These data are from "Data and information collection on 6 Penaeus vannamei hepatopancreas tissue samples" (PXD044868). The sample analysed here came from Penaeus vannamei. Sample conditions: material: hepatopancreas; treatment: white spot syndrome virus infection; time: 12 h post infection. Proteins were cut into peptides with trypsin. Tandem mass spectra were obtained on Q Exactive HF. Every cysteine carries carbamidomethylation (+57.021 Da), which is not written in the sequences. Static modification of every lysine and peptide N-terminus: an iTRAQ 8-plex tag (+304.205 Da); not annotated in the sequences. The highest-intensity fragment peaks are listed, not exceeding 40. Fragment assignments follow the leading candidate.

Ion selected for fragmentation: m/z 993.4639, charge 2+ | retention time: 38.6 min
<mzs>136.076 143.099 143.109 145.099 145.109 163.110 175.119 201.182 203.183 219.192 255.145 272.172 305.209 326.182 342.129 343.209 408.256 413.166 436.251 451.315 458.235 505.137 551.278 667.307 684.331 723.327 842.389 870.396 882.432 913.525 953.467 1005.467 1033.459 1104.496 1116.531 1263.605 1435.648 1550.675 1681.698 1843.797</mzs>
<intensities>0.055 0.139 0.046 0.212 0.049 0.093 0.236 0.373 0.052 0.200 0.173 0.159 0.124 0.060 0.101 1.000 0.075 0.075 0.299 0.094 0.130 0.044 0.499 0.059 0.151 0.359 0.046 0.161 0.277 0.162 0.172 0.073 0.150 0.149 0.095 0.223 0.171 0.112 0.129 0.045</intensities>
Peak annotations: 136.076 = immonium Y, 175.119 = y1, 255.145 = y2-NH3, 272.172 = y2, 326.182 = y3-NH3, 342.129 = PED internal, 343.209 = y3, 408.256 = a1, 413.166 = PEDA internal, 436.251 = b1, 458.235 = y4, 551.278 = b2, 667.307 = y6-NH3, 684.331 = y6, 723.327 = b4, 870.396 = b5, 882.432 = y8, 953.467 = y9, 1005.467 = a6, 1033.459 = b6, 1104.496 = b7, 1116.531 = y10, 1263.605 = y11, 1435.648 = y13, 1550.675 = y14
Rank 1: MDGDFYAPTPEDAPR
How sure: near certain
Mods: only the fixed ones
Formula: C80[13C]7H128N21[15N]O29S
Calculated mass: 1984.9143 Da
Explained intensity: 74%
Bonds covered: 11 of 14
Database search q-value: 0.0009
Neutral mass: 1984.913 Da